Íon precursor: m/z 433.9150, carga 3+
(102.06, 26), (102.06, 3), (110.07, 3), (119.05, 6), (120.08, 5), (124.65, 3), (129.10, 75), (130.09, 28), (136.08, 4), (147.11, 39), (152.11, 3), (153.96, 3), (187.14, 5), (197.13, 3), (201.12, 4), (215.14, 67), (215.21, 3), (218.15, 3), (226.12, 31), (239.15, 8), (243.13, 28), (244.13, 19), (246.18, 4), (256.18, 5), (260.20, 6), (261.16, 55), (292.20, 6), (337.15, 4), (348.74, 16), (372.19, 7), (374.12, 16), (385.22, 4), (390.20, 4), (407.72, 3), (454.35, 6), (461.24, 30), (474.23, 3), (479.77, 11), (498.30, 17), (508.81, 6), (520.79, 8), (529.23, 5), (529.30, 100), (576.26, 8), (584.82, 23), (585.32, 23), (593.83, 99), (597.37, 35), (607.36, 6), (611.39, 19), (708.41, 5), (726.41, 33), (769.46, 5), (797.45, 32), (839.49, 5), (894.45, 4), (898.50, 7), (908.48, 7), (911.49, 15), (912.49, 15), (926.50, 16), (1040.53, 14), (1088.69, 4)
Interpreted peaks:
147.11 → y1 +K
261.16 → y2 +N
390.20 → y3 +E
461.24 → y4 +A
576.26 → y5 +D
479.77 → y8^2+ +RLL
529.30 → y9^2+ +V
593.83 → y10^2+ +E
243.13 → b2 +LE
498.30 → b4 +VR
611.39 → b5 +L
129.10 → y1-H2O
130.09 → y1-NH3
244.13 → y2-NH3
372.19 → y3-H2O
520.79 → y9-NH3^2+
584.82 → y10-H2O^2+
585.32 → y10-NH3^2+
215.14 → a2
256.18 → int VR
385.22 → int EVR
102.06 → imm E
Suggested sequence: LEVRLLDAENK - 0.99
Elemental formula: C56H98N16O19
Monoisotopic mass: 1298.7194 Da
Bonds covered: 10 of 10
Protein: Beta-glucuronidase (GUSB, P08236)
Measured neutral mass: 1298.723 Da
Residues the ladder does not order: none

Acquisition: The sample analysed here came from Homo sapiens. The sample was digested using trypsin. Spectra were acquired by HCD fragmentation.